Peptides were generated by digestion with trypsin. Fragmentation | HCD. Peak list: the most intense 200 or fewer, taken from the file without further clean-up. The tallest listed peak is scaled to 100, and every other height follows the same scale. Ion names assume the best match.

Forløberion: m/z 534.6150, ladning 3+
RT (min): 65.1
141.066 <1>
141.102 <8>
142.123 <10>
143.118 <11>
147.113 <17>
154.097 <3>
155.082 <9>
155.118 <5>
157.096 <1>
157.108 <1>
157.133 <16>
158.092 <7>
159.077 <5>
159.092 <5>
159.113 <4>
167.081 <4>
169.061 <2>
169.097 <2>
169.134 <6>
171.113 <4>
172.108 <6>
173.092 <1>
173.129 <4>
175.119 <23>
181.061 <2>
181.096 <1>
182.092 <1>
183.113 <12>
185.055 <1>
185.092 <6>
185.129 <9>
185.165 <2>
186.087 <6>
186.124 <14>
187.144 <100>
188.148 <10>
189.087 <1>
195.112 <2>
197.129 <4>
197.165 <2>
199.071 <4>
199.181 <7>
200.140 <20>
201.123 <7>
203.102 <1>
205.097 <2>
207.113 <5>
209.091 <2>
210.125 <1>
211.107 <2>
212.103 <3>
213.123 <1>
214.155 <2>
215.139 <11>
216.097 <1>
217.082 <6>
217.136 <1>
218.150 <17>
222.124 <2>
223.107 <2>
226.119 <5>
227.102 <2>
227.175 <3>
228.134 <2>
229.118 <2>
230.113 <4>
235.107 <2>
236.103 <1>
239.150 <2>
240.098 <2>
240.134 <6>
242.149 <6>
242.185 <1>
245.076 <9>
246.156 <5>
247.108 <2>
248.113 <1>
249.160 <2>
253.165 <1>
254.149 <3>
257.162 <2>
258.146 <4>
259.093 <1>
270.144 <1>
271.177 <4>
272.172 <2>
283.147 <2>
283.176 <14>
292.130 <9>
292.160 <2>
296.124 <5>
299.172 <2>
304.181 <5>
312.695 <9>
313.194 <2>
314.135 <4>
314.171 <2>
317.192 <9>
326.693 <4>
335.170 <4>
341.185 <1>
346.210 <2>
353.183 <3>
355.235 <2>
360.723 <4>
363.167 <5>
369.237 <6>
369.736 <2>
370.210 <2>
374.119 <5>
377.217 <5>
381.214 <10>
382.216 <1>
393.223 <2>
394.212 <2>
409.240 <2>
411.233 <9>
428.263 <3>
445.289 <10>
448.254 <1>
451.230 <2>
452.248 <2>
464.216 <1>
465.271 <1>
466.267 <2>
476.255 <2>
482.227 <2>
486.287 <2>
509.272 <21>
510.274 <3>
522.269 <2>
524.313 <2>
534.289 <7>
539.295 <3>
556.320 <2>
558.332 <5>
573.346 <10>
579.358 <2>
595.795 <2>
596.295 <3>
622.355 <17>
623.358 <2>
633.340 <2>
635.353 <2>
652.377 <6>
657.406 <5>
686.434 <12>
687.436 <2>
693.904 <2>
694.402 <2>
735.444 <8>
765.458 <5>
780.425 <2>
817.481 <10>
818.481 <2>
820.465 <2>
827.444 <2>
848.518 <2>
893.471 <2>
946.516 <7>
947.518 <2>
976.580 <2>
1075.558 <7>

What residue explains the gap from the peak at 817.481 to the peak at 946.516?
Measured gap 129.035 versus residue mass 129.043: a match to glutamate (E).

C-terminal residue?
Arginine [R].

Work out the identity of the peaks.
175.119 [y1]; 509.272 [b5-H2O]; 157.133 [a2]; 686.434 [y6]; 573.346 [y5]; 445.289 [y4]; 817.481 [y7]; 317.192 [y3]; 185.129 [b2]; 1075.558 [y9]; 158.092 [y1-NH3]; 946.516 [y8]; 374.119 [internal DEE]; 246.156 [y2]; 271.177 [a3]; 510.274 [b5-H2O 13C]; 428.263 [y4-NH3]; 596.295 [y10^2 13C]; 299.172 [b3]; 947.518 [y8 13C]; 687.436 [y6 13C]; 409.240 [y7^2]; 595.795 [y10^2]; 818.481 [y7 13C]; 556.320 [y5-NH3]; 157.108 [y1-H2O]

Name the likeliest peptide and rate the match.
- LANIDEEMLQKAAR	99%
Probably mixed in: TIPGKQQLLIGAYAK (3+), giving 147.113 [y1]; 215.139 [b2]; 218.150 [y2]; 381.214 [y3]; 452.248 [y4]; 622.355 [y6]; 735.444 [y7]; 976.580 [y9]